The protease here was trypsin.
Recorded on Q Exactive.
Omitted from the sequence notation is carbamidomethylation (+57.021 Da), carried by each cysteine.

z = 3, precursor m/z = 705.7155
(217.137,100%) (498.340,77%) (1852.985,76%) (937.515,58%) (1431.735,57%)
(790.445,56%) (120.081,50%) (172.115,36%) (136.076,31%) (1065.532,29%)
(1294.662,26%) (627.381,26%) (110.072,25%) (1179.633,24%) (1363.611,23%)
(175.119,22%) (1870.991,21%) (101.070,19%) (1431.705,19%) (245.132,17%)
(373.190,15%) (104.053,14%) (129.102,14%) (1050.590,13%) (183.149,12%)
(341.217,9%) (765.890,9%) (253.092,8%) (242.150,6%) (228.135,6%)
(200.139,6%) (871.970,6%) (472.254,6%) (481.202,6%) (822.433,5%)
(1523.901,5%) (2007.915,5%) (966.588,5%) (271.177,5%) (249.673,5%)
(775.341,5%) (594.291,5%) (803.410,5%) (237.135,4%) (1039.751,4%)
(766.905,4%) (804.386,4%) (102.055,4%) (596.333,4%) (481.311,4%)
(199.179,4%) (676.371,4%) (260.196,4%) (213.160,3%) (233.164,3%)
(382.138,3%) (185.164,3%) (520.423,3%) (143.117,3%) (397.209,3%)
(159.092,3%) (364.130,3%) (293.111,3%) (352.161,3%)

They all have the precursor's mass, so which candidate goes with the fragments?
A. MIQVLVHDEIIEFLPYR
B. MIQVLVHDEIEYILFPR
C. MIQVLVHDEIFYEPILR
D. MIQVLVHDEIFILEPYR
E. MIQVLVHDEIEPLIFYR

Choice C, MIQVLVHDEIFYEPILR.

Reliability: 0.99
Peak labels: a(2) at 217.137, y(4) at 498.340, y(15)-H2O at 1852.985, y(7) at 937.515, y(11) at 1431.735, y(6) at 790.445, imm. F at 120.081, imm. Y at 136.076, b(9) at 1065.532, y(10) at 1294.662, y(5) at 627.381, imm. H at 110.072, y(9) at 1179.633, y(1) at 175.119, y(15) at 1870.991, imm. Q at 101.070, b(2) at 245.132, b(3) at 373.190, imm. M at 104.053, y(8) at 1050.590, internal IQV at 341.217, y(12) 2+ at 765.890, internal HD at 253.092, internal IQ at 242.150, internal QV at 228.135, internal QV-CO at 200.139, y(14) 2+ at 871.970, b(4) at 472.254, internal VHDE at 481.202, y(13) 2+ at 822.433, y(2)-NH3 at 271.177, y(4) 2+ at 249.673, internal VH at 237.135, imm. E at 102.055, y(4)-NH3 at 481.311, internal VL at 213.160, internal VL-CO at 185.164, internal YE at 293.111, internal VHD at 352.161